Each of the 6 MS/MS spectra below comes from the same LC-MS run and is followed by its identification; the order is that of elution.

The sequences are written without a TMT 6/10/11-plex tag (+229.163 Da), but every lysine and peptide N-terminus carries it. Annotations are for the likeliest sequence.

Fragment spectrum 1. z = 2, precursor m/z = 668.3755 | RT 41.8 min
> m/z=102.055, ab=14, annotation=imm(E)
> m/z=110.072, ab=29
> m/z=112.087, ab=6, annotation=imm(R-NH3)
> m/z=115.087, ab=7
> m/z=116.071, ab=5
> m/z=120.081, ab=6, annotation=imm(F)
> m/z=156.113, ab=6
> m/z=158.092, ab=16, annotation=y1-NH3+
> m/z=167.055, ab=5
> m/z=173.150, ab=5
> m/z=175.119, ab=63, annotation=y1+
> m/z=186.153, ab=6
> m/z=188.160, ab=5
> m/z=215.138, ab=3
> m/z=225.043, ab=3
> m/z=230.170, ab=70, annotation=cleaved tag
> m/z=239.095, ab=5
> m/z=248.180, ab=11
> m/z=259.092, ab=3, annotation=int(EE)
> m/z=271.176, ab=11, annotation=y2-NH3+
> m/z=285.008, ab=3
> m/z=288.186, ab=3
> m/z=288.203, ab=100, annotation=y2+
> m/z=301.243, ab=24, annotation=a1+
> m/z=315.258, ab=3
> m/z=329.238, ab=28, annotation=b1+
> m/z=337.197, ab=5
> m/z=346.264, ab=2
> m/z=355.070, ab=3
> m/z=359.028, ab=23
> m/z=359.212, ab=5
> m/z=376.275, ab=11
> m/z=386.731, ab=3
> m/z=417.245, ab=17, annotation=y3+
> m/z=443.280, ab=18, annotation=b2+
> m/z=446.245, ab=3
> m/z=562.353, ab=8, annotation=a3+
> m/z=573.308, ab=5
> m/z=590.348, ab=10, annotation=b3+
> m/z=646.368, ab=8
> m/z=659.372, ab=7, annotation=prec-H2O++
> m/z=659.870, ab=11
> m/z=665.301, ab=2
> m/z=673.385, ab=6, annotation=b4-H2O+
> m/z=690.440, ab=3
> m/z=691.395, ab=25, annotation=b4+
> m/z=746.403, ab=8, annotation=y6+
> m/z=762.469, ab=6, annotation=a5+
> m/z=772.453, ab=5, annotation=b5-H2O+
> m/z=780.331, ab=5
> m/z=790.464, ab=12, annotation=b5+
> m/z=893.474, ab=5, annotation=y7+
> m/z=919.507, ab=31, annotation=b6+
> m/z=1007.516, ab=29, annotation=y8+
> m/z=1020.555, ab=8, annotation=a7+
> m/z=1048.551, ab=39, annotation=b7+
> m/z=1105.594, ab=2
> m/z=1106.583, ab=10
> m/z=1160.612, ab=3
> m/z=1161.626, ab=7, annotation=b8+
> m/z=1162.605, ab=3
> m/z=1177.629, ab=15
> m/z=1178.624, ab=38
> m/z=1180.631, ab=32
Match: VNFTVEEIR (confidence 99%)
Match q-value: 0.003 | Observed mass: 1334.736 Da

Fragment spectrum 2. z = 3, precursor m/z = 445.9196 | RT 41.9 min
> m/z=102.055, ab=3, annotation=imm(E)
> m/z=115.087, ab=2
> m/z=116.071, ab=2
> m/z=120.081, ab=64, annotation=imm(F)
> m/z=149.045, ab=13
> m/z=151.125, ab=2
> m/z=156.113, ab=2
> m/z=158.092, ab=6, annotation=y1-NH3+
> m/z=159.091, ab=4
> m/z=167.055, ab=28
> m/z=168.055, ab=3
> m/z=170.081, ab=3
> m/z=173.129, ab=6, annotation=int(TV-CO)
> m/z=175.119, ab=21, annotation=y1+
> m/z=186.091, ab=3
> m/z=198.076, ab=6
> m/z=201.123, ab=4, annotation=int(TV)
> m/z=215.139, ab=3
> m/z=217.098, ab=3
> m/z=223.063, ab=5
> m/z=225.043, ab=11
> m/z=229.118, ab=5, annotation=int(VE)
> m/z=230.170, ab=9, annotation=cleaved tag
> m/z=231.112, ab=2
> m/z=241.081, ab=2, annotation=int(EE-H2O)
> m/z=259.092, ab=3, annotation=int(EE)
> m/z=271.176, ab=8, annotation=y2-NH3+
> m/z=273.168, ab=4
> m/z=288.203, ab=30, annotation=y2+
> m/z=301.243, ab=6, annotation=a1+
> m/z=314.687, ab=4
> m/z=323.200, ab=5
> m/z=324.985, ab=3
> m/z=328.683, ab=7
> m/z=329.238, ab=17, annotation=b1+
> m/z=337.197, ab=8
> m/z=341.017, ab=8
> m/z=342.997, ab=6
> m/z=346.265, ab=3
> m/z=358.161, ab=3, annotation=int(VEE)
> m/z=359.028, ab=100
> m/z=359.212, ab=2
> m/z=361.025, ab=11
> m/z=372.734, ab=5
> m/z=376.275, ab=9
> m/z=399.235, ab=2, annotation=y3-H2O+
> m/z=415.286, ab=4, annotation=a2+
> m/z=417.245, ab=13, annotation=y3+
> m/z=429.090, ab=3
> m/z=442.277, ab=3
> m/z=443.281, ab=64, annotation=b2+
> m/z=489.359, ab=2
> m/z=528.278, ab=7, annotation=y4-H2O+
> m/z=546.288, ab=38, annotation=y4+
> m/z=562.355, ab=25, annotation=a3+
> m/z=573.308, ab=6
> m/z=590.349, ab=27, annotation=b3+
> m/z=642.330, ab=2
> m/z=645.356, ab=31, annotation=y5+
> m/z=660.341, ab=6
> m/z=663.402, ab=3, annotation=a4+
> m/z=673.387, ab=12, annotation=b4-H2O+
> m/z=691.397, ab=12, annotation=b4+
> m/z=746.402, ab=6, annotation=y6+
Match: VNFTVEEIR (confidence 99%)
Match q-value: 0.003 | Observed mass: 1334.737 Da

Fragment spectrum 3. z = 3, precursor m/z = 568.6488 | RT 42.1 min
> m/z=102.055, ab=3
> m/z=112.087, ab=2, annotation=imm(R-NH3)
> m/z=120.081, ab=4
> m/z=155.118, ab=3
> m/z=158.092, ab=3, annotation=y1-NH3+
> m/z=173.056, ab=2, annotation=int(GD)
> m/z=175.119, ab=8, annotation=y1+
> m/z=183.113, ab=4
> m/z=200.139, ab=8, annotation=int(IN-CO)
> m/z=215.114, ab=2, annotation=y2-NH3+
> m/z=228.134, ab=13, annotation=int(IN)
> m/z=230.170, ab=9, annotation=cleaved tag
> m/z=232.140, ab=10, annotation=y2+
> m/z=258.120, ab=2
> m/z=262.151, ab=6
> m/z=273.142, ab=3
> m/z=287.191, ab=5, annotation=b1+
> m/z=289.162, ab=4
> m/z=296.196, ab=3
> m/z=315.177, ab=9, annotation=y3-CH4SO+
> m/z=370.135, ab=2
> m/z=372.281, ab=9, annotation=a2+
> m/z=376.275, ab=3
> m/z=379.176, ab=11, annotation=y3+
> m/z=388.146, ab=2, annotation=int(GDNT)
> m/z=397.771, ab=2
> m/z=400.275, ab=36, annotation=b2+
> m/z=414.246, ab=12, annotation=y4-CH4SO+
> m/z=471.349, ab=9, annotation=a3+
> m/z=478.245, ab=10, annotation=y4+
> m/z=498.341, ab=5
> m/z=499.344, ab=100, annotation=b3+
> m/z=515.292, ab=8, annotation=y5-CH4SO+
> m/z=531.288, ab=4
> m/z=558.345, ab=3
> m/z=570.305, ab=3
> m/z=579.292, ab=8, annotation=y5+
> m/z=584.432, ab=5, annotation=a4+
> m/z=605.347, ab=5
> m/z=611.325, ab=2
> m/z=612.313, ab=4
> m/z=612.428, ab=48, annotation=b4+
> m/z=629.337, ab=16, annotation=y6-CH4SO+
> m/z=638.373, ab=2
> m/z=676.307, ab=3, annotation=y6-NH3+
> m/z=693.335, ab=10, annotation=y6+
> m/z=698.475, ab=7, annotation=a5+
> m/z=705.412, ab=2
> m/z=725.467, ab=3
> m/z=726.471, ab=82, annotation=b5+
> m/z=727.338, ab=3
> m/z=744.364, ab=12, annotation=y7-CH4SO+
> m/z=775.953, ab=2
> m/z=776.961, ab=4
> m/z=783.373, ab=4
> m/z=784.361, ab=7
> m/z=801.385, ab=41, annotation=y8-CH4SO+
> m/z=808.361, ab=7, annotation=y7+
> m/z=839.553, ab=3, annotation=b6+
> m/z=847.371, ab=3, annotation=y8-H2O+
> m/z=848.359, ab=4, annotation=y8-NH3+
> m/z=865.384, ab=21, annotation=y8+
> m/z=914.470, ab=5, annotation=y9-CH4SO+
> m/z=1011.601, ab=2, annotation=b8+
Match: GIVINIGDNTVM(+15.99)GR (confidence 99%)
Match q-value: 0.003 | Observed mass: 1702.925 Da

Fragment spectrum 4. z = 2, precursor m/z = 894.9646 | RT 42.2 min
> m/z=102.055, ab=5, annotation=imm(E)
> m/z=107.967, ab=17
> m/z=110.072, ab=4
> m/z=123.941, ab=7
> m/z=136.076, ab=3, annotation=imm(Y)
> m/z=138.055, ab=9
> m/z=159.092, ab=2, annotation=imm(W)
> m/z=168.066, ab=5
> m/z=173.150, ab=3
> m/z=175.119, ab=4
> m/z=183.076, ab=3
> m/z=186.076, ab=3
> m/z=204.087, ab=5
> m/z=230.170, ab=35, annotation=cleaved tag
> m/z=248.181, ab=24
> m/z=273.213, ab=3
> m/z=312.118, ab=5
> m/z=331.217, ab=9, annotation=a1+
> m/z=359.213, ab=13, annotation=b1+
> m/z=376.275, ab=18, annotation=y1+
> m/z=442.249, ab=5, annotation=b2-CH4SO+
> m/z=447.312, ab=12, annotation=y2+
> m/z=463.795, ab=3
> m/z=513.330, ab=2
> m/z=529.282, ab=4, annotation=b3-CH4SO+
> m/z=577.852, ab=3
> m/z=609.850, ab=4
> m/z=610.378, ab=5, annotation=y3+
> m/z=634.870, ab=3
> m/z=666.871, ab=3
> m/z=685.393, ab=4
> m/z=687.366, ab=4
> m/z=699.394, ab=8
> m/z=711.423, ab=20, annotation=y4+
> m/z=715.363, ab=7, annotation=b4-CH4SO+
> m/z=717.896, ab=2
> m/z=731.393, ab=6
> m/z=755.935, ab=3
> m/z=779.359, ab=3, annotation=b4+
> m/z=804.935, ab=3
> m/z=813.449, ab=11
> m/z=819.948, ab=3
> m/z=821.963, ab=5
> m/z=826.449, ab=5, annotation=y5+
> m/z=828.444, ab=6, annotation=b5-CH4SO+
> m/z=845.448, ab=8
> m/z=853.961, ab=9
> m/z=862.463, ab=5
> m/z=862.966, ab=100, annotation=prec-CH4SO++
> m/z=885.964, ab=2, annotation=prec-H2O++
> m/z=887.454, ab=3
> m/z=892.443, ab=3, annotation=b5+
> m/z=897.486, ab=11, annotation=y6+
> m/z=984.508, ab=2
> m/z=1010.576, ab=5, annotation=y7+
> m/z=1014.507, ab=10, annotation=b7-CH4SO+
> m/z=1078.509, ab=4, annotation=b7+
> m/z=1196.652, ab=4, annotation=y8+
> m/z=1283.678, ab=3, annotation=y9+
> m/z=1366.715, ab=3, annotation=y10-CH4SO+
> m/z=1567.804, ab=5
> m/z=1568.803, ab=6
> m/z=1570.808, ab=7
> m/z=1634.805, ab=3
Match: EM(+15.99)SWIADTYAK (confidence 99%)
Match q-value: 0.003 | Observed mass: 1787.915 Da

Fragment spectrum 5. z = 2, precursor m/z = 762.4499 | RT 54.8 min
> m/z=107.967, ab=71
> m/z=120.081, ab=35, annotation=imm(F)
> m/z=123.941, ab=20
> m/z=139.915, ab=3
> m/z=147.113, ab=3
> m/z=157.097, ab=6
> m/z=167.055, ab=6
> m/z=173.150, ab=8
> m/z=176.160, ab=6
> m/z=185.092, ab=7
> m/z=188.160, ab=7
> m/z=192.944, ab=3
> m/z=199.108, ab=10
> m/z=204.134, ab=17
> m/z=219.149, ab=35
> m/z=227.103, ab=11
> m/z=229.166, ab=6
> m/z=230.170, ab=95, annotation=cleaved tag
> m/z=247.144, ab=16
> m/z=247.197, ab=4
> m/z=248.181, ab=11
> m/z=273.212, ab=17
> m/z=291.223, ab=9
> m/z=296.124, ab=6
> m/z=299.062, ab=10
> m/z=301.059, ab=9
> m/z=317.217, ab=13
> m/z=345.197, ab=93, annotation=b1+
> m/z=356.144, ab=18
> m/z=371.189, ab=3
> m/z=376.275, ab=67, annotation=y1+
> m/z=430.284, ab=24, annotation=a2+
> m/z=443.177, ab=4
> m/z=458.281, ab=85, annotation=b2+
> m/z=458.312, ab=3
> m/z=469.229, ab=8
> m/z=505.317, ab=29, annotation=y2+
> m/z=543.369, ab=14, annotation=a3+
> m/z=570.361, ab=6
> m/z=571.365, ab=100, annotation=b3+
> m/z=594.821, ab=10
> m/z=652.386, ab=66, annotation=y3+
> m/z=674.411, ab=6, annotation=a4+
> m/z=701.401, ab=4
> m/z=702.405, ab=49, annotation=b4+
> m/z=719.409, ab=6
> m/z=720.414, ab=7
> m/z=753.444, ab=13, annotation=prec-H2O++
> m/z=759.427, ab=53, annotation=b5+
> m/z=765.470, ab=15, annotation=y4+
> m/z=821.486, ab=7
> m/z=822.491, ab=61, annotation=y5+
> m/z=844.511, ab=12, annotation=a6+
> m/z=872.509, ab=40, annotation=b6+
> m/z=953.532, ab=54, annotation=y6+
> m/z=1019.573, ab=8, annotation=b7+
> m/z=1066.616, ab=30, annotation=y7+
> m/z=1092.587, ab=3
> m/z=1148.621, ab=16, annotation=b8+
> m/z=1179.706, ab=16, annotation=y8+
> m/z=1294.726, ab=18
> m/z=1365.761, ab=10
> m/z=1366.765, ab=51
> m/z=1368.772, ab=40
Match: DLLMGIFEK (confidence 99%)
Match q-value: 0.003 | Observed mass: 1522.885 Da

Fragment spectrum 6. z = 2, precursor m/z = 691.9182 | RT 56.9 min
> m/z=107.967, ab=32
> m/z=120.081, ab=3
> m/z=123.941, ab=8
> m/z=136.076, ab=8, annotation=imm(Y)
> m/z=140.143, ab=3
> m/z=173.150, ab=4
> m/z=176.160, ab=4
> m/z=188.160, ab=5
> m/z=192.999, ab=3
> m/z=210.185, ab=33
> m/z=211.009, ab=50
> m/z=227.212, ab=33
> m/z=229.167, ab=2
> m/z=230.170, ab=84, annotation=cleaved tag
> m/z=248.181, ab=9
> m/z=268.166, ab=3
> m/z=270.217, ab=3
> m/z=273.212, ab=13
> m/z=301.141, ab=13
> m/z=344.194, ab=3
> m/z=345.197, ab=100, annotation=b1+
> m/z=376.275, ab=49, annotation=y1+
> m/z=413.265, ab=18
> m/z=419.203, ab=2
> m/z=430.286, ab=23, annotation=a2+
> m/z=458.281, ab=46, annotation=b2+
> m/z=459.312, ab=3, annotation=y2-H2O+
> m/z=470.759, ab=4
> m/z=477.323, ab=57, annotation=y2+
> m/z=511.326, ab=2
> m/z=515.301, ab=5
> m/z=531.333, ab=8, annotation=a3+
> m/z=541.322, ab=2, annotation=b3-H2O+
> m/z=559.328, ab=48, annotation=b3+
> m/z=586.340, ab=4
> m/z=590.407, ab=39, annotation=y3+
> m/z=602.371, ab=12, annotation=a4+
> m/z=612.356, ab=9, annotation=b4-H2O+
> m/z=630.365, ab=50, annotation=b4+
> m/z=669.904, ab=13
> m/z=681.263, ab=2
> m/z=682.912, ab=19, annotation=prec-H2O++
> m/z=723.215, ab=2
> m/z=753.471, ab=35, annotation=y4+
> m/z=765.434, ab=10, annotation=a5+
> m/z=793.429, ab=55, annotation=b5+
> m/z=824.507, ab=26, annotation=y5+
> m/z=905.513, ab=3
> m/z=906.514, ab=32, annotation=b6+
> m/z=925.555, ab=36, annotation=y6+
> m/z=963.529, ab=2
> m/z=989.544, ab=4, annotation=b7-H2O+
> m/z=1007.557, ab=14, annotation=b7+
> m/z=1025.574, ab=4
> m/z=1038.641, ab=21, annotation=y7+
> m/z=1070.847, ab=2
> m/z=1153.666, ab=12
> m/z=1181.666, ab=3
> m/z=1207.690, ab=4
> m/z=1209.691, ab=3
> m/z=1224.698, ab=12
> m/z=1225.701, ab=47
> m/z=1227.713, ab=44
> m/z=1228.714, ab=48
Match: DLTAYLTK (confidence 98%)
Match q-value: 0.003 | Observed mass: 1381.822 Da

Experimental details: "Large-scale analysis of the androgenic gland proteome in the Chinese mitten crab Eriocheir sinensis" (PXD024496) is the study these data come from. The sample is from Eriocheir sinensis. Conditions of this sample: material: androgenic gland. Protein digestion was performed with trypsin. Fragmentation by HCD; spectra measured on Q Exactive HF.